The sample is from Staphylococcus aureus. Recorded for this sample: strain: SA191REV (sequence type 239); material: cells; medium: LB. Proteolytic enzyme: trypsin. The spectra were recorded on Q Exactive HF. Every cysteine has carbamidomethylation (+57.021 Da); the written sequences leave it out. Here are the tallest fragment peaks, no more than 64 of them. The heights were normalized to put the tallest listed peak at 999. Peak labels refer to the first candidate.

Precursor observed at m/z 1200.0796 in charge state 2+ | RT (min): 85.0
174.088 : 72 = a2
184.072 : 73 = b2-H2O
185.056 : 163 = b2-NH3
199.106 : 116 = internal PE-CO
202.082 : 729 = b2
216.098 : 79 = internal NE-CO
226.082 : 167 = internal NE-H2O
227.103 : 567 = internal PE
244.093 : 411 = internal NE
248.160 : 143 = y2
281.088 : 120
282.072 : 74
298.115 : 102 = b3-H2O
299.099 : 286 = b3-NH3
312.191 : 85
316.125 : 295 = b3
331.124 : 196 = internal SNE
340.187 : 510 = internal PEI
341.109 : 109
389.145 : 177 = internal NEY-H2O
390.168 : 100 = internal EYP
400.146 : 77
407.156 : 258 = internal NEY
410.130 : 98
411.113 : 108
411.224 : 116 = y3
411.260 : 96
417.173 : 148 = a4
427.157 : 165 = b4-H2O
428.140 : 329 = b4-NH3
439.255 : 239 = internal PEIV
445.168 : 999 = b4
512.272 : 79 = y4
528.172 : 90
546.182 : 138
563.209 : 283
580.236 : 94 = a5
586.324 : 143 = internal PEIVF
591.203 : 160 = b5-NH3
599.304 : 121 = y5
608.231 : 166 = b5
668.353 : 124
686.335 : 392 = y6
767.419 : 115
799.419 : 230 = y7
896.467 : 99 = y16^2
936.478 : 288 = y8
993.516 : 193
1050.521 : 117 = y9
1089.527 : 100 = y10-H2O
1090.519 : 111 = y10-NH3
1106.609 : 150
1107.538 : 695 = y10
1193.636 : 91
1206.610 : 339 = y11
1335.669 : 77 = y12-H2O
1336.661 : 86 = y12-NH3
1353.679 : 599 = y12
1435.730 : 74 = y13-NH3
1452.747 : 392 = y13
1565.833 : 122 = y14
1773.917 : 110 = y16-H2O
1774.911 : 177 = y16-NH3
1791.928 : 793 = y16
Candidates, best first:
  NSNEYPEIVFVGNHLSSTYTK	firm
Chemical formula: C107H159N27O36; Calculated mass: 2398.1441 Da; Error: +0.2 ppm; Explained intensity: 86%; Cleavages seen: 17 of 20; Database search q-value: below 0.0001; Taxon: Staphylococcus aureus